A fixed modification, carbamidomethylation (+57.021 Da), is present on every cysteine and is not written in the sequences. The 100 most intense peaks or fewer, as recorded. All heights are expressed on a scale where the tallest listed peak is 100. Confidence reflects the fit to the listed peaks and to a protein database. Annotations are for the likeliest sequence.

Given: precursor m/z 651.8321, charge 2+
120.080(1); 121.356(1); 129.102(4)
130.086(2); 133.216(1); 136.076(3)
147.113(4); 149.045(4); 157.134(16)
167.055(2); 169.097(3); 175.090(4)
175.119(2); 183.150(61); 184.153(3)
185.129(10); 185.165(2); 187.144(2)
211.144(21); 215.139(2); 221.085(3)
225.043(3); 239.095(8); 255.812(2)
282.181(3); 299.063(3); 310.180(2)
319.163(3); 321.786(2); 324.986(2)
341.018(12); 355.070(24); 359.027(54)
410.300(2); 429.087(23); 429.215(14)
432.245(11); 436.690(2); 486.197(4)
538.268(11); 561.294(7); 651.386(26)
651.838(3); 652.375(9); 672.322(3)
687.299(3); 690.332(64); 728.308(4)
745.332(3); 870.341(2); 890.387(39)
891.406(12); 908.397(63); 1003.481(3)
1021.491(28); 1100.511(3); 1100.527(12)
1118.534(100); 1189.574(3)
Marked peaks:
ion	m/z
y1	147.113
y3	319.163
y4	432.245
y6	690.332
y7	908.397
y8	1021.491
y9	1118.534
y10	1189.574
b2	185.129
b3	282.181
y1-H2O	129.102
y1-NH3	130.086
y6-H2O	672.322
y7-H2O	890.387
y8-H2O	1003.481
y9-H2O	1100.527
a2	157.134
internal AP	169.097
internal PI-CO	183.150
internal PI	211.144
internal PIW(diox)	429.215
internal PIW(diox)EE	687.299
internal PI-CO 13C	184.153
Best match: LAPIW(diox)EELGDK - 90%
PTMs: dioxidation on W5
Monoisotopic mass: 1301.6503 Da
Mass error: -0.5 ppm
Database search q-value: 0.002
From protein: Protein disulfide-isomerase (LOC113501793, A0A7E5WEJ6)
Protein positions: 400-410
Residues the ladder does not order: G9-D10

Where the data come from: The study covers Spodoptera frugiperda and Trichoplusia ni. Conditions of this sample: strain: High Five; material: cells; extract: tryptic peptides, high pH reversed-phase prefractionated; method: MaxQuant Andromeda peak list, HCD FTMS. The protease here was trypsin. Charge deconvolution was applied to those fragments whose charge was readable.